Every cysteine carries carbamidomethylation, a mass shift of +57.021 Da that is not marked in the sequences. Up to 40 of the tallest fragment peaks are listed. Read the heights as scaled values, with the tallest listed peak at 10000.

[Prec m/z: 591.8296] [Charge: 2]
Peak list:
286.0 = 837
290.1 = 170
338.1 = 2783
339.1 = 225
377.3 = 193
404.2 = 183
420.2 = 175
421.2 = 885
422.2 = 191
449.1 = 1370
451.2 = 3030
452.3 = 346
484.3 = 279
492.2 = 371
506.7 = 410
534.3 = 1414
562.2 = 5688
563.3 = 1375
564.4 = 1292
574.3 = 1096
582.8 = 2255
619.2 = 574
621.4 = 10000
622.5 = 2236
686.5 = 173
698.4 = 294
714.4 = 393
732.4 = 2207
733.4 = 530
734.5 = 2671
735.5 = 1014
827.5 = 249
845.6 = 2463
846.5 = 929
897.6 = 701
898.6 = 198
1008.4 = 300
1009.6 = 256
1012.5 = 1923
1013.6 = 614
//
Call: HLSLR[+14.0157]LCNR
Confidence: tentative, 50%
Competing matches: TKLEFLEFR (speculative, 5%)
The evidence is split between these peptides.
Neutral mass: 1181.645 Da
Fragment matches (first sequence): 338.1 = b3, 449.1 = y3, 451.2 = b4, 452.3 = b4 isotope, 562.2 = y4, 563.3 = y4 isotope, 582.8 = p-H2O 2+, 621.4 = b5, 622.5 = b5 isotope, 714.4 = y5-H2O, 732.4 = y5, 733.4 = y5 isotope, 734.5 = b6, 735.5 = b6 isotope, 827.5 = y6-H2O, 845.6 = y6, 846.5 = y6 isotope, 1008.4 = b8

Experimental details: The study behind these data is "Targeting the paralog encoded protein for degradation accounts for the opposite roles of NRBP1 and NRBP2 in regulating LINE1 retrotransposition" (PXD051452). Source organism: Homo sapiens. The sample: strain: MCF-7; material: cells; extract: immunoprecipitate, in-gel trypsin digest. Cleavage enzyme: trypsin. Fragment m/z values are accurate only to about 0.5.